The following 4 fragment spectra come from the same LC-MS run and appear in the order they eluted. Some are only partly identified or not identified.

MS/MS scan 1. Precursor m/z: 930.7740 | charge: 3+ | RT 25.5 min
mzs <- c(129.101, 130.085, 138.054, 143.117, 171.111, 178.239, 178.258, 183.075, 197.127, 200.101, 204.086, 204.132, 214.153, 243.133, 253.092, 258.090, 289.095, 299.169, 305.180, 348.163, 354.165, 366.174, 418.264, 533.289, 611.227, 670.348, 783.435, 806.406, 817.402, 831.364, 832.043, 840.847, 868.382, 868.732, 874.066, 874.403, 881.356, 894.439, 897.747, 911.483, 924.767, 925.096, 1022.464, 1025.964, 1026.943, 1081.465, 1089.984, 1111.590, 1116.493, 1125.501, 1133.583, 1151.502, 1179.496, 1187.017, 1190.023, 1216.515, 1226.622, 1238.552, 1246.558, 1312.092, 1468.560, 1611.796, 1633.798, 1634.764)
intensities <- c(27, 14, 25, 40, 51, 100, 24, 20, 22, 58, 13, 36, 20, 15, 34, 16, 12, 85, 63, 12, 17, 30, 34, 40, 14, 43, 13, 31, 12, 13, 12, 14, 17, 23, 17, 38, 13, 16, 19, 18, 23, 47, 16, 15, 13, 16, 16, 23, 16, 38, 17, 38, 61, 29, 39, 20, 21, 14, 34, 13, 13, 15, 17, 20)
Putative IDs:
  VAQLEAQC(cam)QEPC(cam)KDTVQIHDITGK, carrying a sodium ion in place of a proton (+21.982 Da) at an undetermined site: 90%
Ions assigned: {"y1-H2O": 129.101, "y1-NH3": 130.085, "a2": 143.117, "b2": 171.111, "internal AQ": 200.101, "y2": 204.132, "internal LE": 243.133, "internal HD": 253.092, "internal PC(cam)": 258.090, "internal QC(cam)": 289.095, "b3": 299.169, "y3": 305.180, "internal IHD": 366.174, "y4": 418.264, "y5": 533.289, "y6": 670.348, "y7": 783.435, "y14^2+": 806.406, "b14-H2O^2+": 831.364, "y22^3+": 874.066, "y22^3+ 13C": 874.403, "y23^3+": 897.747, "y8": 911.483, "prec-H2O^3+": 924.767, "prec-NH3^3+": 925.096, "y17^2+": 1025.964, "y18-NH3^2+": 1081.465, "y18^2+": 1089.984, "y10": 1111.590, "y19-H2O^2+": 1116.493, "y19^2+": 1125.501, "a10": 1151.502, "b10": 1179.496, "b20^2+": 1187.017, "y20^2+": 1190.023, "y11": 1226.622, "y21^2+": 1246.558, "y14": 1611.796}

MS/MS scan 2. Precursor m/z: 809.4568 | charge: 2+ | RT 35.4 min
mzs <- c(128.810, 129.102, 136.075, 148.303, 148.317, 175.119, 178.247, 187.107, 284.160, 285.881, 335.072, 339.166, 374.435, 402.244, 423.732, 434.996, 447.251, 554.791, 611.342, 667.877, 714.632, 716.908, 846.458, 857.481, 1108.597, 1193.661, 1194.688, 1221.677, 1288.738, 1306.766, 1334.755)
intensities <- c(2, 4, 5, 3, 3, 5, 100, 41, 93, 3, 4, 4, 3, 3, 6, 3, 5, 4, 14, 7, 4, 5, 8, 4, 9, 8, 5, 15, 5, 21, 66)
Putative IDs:
  GVALHRPDVYLLPPA: 85%
Ions assigned: {"a2": 129.102, "imm(Y)": 136.075, "y2": 187.107, "y3": 284.160, "b8^2+": 423.732, "b10^2+": 554.791, "b11^2+": 611.342, "b12^2+": 667.877, "b8": 846.458, "b10": 1108.597, "b11": 1221.677, "a12": 1306.766, "b12": 1334.755}

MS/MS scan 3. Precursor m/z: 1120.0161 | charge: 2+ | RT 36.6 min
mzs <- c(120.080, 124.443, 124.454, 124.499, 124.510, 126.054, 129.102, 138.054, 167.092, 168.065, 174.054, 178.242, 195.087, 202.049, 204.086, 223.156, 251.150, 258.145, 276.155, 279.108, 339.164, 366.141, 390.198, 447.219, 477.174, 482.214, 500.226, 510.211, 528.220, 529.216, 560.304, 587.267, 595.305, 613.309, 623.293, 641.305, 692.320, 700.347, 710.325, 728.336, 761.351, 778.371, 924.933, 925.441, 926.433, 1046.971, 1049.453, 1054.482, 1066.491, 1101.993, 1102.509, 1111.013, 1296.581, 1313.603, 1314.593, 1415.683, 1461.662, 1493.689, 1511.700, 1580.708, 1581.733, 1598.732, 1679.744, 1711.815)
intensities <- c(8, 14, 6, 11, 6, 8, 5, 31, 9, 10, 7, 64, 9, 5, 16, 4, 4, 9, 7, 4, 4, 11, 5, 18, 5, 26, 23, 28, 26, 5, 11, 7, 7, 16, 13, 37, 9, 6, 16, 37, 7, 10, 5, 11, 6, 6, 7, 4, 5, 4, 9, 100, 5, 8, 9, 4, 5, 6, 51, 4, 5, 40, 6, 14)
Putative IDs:
  EGFGHLSPTGTTEFW(diox)LGNEK: 90%
Ions assigned: {"imm(F)": 120.080, "y1-H2O": 129.102, "internal GH-CO": 167.092, "internal GH": 195.087, "internal HL-CO": 223.156, "internal HL": 251.150, "y2-H2O": 258.145, "y2": 276.155, "y3": 390.198, "y4": 447.219, "a5": 500.226, "b5-H2O": 510.211, "b5": 528.220, "y5": 560.304, "internal PTGTTE": 587.267, "a6": 613.309, "b6-H2O": 623.293, "b6": 641.305, "b7-H2O": 710.325, "b7": 728.336, "y6-NH3": 761.351, "y6": 778.371, "y16^2+": 924.933, "y7": 925.441, "b9": 926.433, "b19^2+": 1046.971, "y8": 1054.482, "b11-H2O": 1066.491, "prec-H2O^2+": 1111.013, "b13-H2O": 1296.581, "y11": 1313.603, "b13": 1314.593, "b14": 1461.662, "y13-H2O": 1493.689, "y13": 1511.700, "y14-H2O": 1580.708, "y14": 1598.732, "b15": 1679.744, "y15": 1711.815}

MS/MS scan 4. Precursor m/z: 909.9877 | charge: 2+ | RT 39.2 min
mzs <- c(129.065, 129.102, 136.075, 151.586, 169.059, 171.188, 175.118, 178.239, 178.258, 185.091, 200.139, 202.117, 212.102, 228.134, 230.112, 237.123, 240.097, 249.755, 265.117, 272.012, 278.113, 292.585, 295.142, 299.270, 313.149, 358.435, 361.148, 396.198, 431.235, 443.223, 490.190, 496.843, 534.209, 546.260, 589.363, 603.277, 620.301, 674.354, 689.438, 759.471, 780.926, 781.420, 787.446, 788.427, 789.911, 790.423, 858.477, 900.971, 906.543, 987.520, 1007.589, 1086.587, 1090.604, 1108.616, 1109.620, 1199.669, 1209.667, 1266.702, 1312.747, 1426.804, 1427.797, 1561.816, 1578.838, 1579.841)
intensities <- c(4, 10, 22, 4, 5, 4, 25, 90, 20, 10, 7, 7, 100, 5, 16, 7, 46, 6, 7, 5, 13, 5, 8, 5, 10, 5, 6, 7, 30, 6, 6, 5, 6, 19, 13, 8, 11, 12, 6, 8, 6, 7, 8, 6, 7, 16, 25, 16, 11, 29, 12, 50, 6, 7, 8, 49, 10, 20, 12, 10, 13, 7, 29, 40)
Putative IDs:
  TQM(ox)ELLQAGLSRTPTR picked at isotope +1: 15%
  FASVFGTMPLKVVEHR picked at isotope +1: 15%
  TQMELLQAGLSRTP(ox)TR picked at isotope +1: 10%
Ions assigned (first sequence): {"y1": 175.118, "a2": 202.117, "b2-H2O": 212.102, "b2": 230.112, "b3-CH4SO": 313.149, "prec-NH3^2+": 900.971, "y10": 1086.587, "y11": 1199.669, "y12": 1312.747}

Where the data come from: Sample organism: Homo sapiens. Experimental condition: material: blood plasma, purified IgG; clinical group: prostate carcinoma; extract: HILIC N-glycopeptide enrichment. Peptides were generated by digestion with trypsin. How were the spectra acquired? On Orbitrap Fusion Lumos, using HCD.